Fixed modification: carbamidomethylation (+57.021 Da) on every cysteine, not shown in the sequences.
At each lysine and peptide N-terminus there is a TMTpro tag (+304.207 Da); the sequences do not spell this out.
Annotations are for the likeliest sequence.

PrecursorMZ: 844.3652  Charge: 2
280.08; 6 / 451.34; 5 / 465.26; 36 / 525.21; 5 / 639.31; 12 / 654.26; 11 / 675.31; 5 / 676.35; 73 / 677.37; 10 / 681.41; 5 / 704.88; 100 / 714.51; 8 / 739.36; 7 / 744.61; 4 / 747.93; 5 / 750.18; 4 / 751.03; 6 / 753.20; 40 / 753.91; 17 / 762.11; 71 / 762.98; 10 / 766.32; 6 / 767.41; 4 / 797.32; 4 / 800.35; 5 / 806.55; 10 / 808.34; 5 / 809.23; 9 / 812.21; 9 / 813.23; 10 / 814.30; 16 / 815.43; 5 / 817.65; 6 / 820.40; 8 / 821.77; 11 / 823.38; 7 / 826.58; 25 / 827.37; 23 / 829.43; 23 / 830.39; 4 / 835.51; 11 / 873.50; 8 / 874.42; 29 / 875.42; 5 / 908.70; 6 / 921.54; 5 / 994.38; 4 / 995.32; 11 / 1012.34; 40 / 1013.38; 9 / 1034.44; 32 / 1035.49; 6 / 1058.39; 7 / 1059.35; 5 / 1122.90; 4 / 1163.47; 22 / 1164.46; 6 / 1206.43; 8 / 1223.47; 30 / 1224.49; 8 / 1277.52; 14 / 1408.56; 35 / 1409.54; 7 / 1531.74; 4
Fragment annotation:
| m/z | ion |
|---|---|
| 676.35 | b3 |
| 1012.34 | y8 |
| 465.26 | b1 |
| 1408.56 | b9 |
| 1034.44 | b6 |
| 1223.47 | y10 |
| 874.42 | b5 |
| 1163.47 | b7 |
| 814.30 | y6 |
| 1277.52 | b8 |
| 654.26 | y5 |
| 995.32 | y8-NH3 |
| 835.51 | precursor-H2O^2+ |
| 677.37 | b3 isotope |
| 1013.38 | y8 isotope |
| 1224.49 | y10 isotope |
| 1206.43 | y10-NH3 |
| 1409.54 | b9 isotope |
| 1035.49 | b6 isotope |
| 1164.46 | b7 isotope |
| 280.08 | y2 |
| 525.21 | y4 |
| 815.43 | y6 isotope |
| 875.42 | b5 isotope |
| 994.38 | y8-H2O |
| 797.32 | y6-NH3 |
Putative IDs:
1. CPNPTCENMNF (confidence 99%)
Modified residues: only the fixed ones | Molecular formula: C63[13C]7H107N17[15N]2O23S3 | Theoretical neutral mass: 1686.7125 Da | Matched intensity: 47% | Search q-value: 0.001 | Protein's organism: Homo sapiens | Observed mass: 1686.716 Da | Residues whose order the peaks leave open: P2-N3, P4-T5, N10-F11

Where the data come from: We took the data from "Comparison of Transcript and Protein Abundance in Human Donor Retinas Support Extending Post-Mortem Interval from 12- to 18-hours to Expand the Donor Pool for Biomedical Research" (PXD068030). The sample derives from Homo sapiens. The sample: material: retina (macular punch inferior to fovea); mixed in multiplex: post-mortem interval 12 h and 18 h, 7 donors; fraction: high pH fraction 20% acetonitrile. The proteins were cleaved with trypsin. Fragment spectra were generated by CID and measured on Orbitrap Eclipse. The fragment scans are low resolution (about ±0.5 m/z).